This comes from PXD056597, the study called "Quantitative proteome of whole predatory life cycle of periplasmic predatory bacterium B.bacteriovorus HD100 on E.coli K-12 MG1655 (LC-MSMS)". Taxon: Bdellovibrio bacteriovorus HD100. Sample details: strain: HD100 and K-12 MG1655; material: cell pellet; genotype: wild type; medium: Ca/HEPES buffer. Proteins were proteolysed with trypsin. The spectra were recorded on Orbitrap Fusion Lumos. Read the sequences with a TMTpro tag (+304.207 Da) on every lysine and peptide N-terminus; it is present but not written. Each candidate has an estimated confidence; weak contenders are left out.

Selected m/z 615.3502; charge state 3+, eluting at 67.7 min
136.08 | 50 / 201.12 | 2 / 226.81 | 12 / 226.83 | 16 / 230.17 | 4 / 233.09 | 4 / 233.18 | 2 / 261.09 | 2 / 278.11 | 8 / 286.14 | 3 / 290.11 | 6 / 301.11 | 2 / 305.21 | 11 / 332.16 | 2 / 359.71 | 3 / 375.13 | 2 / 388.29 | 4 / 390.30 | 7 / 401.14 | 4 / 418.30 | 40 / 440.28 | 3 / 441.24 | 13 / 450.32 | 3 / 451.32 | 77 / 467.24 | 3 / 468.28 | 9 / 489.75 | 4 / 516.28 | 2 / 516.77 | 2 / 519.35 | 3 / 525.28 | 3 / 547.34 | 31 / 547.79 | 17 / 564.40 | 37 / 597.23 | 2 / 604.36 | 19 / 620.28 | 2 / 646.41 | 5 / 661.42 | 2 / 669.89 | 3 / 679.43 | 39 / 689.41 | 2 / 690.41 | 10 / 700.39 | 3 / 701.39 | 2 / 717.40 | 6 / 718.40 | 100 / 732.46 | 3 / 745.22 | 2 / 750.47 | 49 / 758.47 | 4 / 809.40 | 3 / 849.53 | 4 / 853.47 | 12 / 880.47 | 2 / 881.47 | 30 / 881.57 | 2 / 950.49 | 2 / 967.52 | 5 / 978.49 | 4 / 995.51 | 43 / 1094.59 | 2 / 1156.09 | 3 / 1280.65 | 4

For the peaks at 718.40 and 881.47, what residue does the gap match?
The gap comes to 163.07. The residue that fits is tyrosine (Y), residue mass 163.06.

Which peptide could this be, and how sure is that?
LEGNYNVADIK
Conf.: near certain, 99%

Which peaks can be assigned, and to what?
136.08 -> Imm-Y | 278.11 -> internal-NY | 286.14 -> internal-VAD | 301.11 -> internal-EGN | 305.21 -> intact tag | 390.30 -> a1 | 418.30 -> b1 | 451.32 -> y1 | 519.35 -> a2 | 547.34 -> b2 | 564.40 -> y2 | 604.36 -> b3 | 661.42 -> y3-18 | 679.43 -> y3 | 690.41 -> a4 | 700.39 -> b4-18 | 701.39 -> b4-17 | 718.40 -> b4 | 732.46 -> y4-18 | 750.47 -> y4 | 849.53 -> y5 | 853.47 -> a5 | 881.47 -> b5 | 967.52 -> a6 | 978.49 -> b6-17 | 995.51 -> b6 | 1094.59 -> b7 | 1280.65 -> b9

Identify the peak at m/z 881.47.
The identity of the m/z 881.47 peak is b5: the first 5 residues (LEGNY), charge 1+.

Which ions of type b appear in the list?
b1, b2, b3, b4, b5, b6, b7 and b9.